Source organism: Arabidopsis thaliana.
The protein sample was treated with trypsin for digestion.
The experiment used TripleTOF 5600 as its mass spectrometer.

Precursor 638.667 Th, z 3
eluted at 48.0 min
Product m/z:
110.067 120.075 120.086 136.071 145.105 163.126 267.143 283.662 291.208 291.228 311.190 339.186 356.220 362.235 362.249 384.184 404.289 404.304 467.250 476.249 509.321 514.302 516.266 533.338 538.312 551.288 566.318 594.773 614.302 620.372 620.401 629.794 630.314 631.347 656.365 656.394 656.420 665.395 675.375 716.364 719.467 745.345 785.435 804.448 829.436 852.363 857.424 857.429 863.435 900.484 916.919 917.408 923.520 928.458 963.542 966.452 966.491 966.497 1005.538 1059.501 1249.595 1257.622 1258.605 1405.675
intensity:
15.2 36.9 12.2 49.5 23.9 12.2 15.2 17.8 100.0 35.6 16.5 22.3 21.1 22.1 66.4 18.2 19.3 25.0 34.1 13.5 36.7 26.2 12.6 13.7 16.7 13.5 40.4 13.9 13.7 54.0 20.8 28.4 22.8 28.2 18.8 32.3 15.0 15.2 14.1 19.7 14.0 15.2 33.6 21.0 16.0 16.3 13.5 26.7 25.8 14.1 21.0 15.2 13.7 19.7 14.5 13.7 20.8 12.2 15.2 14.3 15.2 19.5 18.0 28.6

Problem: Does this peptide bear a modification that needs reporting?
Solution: Yes, list an iTRAQ 4-plex tag on the N-terminus and an iTRAQ 4-plex tag on K14.

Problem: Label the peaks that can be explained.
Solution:
* 362.249 = y2 +AK[iTRAQ4plex]
* 509.321 = y3 +F
* 656.394 = y4 +F
* 785.435 = y5 +E
* 1249.595 = y9
* 339.186 = b2 +[iTRAQ4plex]-GH
* 467.250 = b3 +Q
* 566.318 = b4 +V
* 283.662 = b4^2+
* 665.395 = b5 +V
* 966.491 = b8 +EDG
* 1258.605 = b10 +YE
* 629.794 = b10^2+
* 1405.675 = b11 +F
* 311.190 = a2

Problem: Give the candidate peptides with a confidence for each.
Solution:
1. [iTRAQ4plex]-GHQVVEDGYEFFAK[iTRAQ4plex] (0.90)
Probable co-eluting peptide: [iTRAQ4plex]-RSENPEAMEEDGVDEVSEIK[iTRAQ4plex]/4 at m/z 638.55, with y2 404.304, y4 620.372, b6 857.429, b7 928.458, b8 1059.501